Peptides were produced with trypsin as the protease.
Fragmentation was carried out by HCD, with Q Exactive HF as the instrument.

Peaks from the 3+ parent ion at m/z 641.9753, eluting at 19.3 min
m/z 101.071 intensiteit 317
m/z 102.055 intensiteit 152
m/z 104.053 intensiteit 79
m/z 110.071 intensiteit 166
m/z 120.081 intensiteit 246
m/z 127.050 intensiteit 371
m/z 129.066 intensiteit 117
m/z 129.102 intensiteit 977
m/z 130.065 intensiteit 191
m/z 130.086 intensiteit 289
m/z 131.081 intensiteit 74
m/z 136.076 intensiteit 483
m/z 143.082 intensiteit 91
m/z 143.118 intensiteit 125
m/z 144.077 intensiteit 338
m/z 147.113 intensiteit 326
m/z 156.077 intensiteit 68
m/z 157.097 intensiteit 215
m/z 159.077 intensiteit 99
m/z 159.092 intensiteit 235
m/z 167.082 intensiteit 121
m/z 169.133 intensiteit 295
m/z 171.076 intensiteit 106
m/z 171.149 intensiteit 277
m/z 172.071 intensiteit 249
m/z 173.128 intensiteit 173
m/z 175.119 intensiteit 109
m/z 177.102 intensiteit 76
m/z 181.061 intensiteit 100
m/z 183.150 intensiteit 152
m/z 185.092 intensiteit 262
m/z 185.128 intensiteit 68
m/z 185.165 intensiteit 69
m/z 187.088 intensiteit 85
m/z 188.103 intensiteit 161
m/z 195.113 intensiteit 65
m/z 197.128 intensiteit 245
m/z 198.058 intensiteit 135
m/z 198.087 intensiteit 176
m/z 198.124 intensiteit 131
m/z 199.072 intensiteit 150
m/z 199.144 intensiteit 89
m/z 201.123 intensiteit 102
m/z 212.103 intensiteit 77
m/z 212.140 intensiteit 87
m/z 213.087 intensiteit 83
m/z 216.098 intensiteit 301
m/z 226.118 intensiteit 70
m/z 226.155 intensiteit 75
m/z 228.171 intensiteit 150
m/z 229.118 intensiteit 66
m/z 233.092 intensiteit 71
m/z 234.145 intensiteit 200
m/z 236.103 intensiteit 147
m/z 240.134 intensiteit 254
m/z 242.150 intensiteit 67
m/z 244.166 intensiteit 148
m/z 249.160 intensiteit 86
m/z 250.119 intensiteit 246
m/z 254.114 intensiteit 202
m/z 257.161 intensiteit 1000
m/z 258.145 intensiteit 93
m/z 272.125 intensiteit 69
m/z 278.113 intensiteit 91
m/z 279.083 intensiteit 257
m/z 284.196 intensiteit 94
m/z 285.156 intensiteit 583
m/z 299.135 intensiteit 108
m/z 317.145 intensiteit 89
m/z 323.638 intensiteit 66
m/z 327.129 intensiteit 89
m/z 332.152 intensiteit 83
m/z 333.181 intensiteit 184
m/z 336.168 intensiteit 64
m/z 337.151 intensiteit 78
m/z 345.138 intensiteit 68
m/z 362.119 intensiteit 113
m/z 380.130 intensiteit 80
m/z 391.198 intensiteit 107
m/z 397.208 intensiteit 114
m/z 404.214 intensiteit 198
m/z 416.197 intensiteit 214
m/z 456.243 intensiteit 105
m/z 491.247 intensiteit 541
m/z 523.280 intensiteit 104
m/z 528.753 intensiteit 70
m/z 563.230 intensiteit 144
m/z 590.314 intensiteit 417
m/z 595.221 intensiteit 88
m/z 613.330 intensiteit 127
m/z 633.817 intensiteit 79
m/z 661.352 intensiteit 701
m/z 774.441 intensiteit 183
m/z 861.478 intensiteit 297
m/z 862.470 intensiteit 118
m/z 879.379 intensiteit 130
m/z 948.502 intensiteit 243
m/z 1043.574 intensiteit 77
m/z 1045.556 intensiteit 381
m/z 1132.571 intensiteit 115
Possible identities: {"[Carbamidomethyl]-NIMM[Oxidation]TQSPSSLAVSAGEK": "strong, 90%"}
Theoretical neutral mass: 1922.9078 Da
Error: -1.9 ppm
Share of listed intensity explained: 50%
Cleavages seen: 13 of 17
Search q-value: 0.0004
Observed mass: 1922.904 Da
Ion assignments: 101.071 -> imm. Q | 102.055 -> imm. E | 104.053 -> imm. M | 129.102 -> y1-H2O | 130.086 -> y1-NH3 | 144.077 -> a1 | 147.113 -> y1 | 172.071 -> b1 | 198.087 -> internal SAG-H2O | 216.098 -> internal SAG | 254.114 -> internal SPS-H2O | 257.161 -> a2 | 258.145 -> y2-H2O | 272.125 -> internal SPS | 284.196 -> internal LAV | 285.156 -> b2 | 299.135 -> internal TQS-H2O | 317.145 -> internal TQS | 333.181 -> y3 | 362.119 -> internal MM[Oxidation]T-H2O | 380.130 -> internal MM[Oxidation]T | 404.214 -> y4 | 416.197 -> b3 | 456.243 -> internal PSSLA | 491.247 -> y5 | 523.280 -> y11^2+ | 563.230 -> b4 | 590.314 -> y6 | 661.352 -> y7 | 774.441 -> y8 | 879.379 -> b7 | 948.502 -> y10 | 1045.556 -> y11